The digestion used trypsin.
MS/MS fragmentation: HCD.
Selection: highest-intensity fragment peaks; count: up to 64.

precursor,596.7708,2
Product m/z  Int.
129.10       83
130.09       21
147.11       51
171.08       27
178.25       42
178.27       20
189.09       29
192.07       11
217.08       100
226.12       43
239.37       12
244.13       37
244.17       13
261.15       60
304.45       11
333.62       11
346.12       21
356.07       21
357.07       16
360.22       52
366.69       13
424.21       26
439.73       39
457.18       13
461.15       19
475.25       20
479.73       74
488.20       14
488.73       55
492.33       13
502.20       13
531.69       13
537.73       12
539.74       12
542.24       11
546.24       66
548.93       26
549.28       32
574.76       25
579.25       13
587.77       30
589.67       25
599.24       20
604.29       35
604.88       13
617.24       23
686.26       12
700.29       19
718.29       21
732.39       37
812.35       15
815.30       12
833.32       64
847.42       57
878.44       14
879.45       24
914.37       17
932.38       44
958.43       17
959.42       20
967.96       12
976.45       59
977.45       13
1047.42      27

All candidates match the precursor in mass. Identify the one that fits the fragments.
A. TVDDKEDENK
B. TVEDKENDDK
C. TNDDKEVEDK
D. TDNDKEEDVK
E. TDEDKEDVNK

E
The counts of b and y ions that match are 4 for A, 2 for B, 3 for C, 5 for D and 18 for E.

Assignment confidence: very high
Peak assignments:
mz,ion
129.10,y1-H2O
130.09,y1-NH3
147.11,y1
189.09,a2
217.08,b2
244.13,y2-NH3
261.15,y2
346.12,b3
360.22,y3
366.69,y6++
424.21,y7++
461.15,b4
475.25,y4
479.73,y8-H2O++
488.20,int(DEDK)
488.73,y8++
537.73,y9-NH3++
546.24,y9++
587.77,prec-H2O++
604.29,y5
700.29,b6-H2O
718.29,b6
732.39,y6
815.30,b7-H2O
833.32,b7
847.42,y7
914.37,b8-H2O
932.38,b8
958.43,y8-H2O
959.42,y8-NH3
976.45,y8